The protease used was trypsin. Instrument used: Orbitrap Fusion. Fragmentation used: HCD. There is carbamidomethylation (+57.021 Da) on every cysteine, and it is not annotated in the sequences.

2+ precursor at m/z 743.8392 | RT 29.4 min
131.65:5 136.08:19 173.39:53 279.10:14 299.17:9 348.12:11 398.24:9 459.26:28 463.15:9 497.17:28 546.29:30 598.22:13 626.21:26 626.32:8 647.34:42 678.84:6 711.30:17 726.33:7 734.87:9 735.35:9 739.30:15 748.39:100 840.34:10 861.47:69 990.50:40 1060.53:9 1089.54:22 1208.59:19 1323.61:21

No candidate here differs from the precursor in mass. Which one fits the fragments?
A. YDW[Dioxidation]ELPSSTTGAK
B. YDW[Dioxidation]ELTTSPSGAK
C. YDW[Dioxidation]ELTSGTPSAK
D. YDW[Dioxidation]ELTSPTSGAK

B, that is, YDW[Dioxidation]ELTTSPSGAK. The b and y ion matches total 9 for A, 13 for B, 11 for C and 11 for D.

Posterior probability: 90%
Peaks accounted for: 136.08 [imm(Y)], 279.10 [b2], 348.12 [internal W[Dioxidation]E], 459.26 [y5], 463.15 [internal DW[Dioxidation]E], 497.17 [b3], 546.29 [y6], 626.21 [b4], 647.34 [y7], 711.30 [a5], 739.30 [b5], 748.39 [y8], 840.34 [b6], 861.47 [y9], 990.50 [y10], 1208.59 [y11], 1323.61 [y12]